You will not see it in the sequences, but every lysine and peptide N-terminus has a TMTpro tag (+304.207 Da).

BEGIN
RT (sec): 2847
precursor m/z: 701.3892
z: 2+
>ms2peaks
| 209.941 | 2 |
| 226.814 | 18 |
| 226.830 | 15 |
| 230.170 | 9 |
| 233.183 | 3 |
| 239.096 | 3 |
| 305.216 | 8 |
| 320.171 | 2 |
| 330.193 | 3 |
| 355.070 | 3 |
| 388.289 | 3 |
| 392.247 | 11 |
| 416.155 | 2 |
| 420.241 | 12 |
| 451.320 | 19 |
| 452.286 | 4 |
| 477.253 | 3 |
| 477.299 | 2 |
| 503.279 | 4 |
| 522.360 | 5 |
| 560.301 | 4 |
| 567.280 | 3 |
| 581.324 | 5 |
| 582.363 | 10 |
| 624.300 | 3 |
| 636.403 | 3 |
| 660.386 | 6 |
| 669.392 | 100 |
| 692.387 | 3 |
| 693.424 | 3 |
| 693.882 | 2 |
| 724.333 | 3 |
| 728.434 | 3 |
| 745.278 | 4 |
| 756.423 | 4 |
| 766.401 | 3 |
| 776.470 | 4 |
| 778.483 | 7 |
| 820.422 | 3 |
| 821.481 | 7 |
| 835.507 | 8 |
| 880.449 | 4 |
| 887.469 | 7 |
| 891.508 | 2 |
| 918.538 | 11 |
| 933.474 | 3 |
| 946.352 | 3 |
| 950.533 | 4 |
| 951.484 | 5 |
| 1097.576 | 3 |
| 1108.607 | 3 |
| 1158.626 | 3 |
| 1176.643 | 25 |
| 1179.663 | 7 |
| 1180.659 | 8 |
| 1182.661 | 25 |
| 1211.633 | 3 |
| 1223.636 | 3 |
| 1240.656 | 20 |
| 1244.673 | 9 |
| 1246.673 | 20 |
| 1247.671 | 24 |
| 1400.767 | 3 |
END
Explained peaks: [(305.216, "intact tag"), (392.247, "a1"), (420.241, "b1"), (451.320, "y1"), (503.279, "b2-CH4SO"), (560.301, "b3-CH4SO"), (567.280, "b2"), (582.363, "y2"), (624.300, "b3"), (669.392, "parent-CH4SO++"), (692.387, "parent-H2O++"), (756.423, "b5-CH4SO"), (778.483, "y4"), (820.422, "b5"), (835.507, "y5"), (887.469, "b6-CH4SO"), (918.538, "y6-CH4SO")]
Best hit: DM(ox)GPVMK (98%)
Mods: oxidation on M2
Monoisotopic mass: 1400.7653 Da
Error: -1.0 ppm
Matched intensity: 42%
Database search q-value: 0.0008
From protein: Glutamyl-tRNA amidotransferase (Bd0240, Q6MR59)
Protein positions: 118-124
Organism: Bdellovibrio bacteriovorus
Observed mass: 1400.764 Da
Likely interfering peptide: FEGAGNAK (2+), giving y2 522.360, b2 581.324, y3 636.403, y4 693.424, y6 821.481, b6 880.449, b7 951.484

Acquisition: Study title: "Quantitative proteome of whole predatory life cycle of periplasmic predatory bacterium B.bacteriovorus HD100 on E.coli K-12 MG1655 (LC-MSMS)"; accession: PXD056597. The sample under study is from Bdellovibrio bacteriovorus HD100. The sample: strain: HD100 and K-12 MG1655; material: cell pellet; genotype: wild type; medium: Ca/HEPES buffer. Proteins were subjected to digestion with trypsin. The instrument used was Orbitrap Fusion Lumos.